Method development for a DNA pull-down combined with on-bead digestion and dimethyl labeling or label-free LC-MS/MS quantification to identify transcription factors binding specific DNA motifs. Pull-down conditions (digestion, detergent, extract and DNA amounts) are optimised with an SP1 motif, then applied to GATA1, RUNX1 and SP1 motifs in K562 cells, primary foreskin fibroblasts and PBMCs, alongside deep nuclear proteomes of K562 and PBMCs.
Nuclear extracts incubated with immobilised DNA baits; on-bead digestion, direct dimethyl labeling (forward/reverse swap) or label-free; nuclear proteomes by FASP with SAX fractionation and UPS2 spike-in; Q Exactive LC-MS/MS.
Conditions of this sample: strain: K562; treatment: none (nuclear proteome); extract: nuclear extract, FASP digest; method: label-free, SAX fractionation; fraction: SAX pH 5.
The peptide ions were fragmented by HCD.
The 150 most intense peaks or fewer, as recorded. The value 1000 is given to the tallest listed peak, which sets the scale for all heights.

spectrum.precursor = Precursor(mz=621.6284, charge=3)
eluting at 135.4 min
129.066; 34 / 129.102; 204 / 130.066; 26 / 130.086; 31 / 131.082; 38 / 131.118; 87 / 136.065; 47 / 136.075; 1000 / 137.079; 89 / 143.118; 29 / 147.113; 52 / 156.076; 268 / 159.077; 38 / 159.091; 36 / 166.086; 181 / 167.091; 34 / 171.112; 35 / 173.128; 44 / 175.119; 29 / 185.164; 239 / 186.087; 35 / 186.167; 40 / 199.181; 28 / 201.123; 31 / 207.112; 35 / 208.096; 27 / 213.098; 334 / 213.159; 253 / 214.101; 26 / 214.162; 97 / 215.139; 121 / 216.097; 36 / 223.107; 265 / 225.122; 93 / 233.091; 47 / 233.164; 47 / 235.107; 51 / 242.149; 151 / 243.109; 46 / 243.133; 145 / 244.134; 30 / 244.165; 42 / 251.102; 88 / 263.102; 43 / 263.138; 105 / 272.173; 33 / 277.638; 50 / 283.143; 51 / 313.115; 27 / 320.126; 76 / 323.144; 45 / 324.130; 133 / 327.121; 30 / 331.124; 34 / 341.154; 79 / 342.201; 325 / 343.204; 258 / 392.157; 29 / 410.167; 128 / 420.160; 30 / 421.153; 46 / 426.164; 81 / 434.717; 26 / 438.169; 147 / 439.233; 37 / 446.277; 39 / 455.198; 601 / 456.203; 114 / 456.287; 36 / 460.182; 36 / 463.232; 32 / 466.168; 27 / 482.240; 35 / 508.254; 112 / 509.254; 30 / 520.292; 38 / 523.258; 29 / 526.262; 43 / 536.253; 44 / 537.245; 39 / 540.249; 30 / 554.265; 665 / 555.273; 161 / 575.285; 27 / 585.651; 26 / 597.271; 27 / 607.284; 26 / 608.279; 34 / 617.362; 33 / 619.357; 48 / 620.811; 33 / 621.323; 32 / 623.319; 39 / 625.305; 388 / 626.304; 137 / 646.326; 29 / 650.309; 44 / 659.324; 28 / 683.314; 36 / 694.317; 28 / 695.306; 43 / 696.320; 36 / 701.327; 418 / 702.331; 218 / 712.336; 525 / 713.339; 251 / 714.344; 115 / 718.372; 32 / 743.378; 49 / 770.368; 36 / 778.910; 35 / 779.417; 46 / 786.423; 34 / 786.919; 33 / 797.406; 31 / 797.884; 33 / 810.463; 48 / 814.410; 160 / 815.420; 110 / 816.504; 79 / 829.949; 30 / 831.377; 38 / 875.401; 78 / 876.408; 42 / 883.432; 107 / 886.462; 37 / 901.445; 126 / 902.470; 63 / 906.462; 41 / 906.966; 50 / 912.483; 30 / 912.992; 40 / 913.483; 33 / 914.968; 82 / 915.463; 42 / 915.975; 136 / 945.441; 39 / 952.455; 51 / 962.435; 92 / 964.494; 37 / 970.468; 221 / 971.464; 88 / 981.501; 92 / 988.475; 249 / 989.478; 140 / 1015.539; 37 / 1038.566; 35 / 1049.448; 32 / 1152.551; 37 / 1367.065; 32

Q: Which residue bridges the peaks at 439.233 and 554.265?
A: The distance between the peaks is 115.032, which fits the residue mass of aspartate (D), 115.027.

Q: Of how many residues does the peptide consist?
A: It has 16 residues.

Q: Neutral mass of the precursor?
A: With 1.00728 as the proton mass, (m/z − 1.00728) × 3 = 1861.863 Da.

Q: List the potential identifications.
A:
* KYFDFLSSYSAVNQGH 99%

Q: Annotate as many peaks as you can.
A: y1 156.076, y2 213.098, y3 341.154, y4 455.198, y6 625.305, y7 712.336, y8 875.401, y9 962.435, b3 439.233, b4 554.265, b4(2+) 277.638, b5 701.327, b6 814.410, b7 901.445, b8 988.475, y3-H2O 323.144, y3-NH3 324.130, y4-NH3 438.169, y5-NH3 537.245, y6-NH3 608.279, y7-H2O 694.317, y7-NH3 695.306, b4-H2O 536.253, b5-H2O 683.314, b7-H2O 883.432, b8-H2O 970.468, b12-NH3(2+) 696.320, a4 526.262, int(SA-CO) 131.082, int(AV-CO) 143.118, int(SA) 159.077, int(AV) 171.112, int(LS-CO) 173.128, int(QG) 186.087, int(LS) 201.123, int(SY-CO) 223.107, int(SY-H2O) 233.091, int(FD-CO) 235.107, int(NQ) 243.109, int(SY) 251.102, int(FD) 263.102, int(FDF) 410.167, int(YFD) 426.164, int(FDFL) 523.258, imm Y 136.075, imm Y iso1 137.079, y2 iso1 214.101, y4 iso1 456.203, b4 iso1 555.273, y6 iso1 626.304, b5 iso1 702.331, y7 iso1 713.339, y7 iso2 714.344, b6 iso1 815.420, y8 iso1 876.408, b8-H2O iso1 971.464, b8 iso1 989.478

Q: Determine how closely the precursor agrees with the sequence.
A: That is an error of -0.1 ppm, since the calculated m/z is 621.6284.

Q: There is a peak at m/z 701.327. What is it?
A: You are looking at b5 at m/z 701.327, which corresponds to the first 5 residues (KYFDF), charge 1+.

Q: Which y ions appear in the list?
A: y1, y2, y3, y4, y6, y7, y8 and y9.